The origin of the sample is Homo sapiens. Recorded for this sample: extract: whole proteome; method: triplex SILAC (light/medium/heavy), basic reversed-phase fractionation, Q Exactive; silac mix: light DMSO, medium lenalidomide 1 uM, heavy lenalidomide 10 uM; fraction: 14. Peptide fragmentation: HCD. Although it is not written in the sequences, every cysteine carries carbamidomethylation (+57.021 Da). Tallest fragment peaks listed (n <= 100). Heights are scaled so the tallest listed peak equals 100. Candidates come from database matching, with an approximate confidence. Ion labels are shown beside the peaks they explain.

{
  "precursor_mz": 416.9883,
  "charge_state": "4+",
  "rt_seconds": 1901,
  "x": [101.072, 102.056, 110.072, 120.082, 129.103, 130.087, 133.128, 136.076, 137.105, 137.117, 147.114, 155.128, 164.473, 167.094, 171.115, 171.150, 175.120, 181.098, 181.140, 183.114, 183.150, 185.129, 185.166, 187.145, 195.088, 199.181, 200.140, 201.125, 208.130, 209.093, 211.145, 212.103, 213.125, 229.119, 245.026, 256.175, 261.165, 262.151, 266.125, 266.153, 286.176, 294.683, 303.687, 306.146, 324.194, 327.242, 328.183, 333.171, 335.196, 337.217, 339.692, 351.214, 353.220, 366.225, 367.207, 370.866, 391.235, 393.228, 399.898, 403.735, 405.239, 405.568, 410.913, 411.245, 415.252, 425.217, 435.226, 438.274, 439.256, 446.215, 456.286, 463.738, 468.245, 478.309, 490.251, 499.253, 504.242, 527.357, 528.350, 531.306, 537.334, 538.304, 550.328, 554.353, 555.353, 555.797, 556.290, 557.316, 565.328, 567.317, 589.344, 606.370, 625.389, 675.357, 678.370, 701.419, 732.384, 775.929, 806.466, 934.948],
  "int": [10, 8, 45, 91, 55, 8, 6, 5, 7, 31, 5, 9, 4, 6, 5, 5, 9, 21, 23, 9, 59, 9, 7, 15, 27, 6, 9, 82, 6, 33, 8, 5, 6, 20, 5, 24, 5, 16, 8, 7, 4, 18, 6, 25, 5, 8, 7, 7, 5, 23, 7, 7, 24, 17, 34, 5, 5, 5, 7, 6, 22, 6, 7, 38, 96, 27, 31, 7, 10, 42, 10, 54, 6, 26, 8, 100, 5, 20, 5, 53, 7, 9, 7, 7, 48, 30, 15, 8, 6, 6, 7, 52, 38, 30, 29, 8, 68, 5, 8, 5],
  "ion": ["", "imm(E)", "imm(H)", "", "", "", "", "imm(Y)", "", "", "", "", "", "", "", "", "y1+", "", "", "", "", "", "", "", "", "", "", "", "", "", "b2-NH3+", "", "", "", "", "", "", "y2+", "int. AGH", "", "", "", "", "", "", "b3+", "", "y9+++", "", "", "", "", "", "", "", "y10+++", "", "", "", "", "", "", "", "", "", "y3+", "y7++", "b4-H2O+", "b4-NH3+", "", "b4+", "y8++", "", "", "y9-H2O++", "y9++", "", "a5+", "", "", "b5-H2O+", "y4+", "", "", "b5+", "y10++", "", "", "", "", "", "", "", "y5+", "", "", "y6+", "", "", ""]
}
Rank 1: KVVEVLAGHGHLYSR, 0.99
PTMs: none | Theoretical neutral mass: 1663.9158 Da | Precursor mass error: +5.0 ppm | Bonds covered: 12 of 14 | Protein match: Fatty acid synthase (FASN, P49327) | Measured neutral mass: 1663.924 Da | Residues the ladder does not order: K1-V3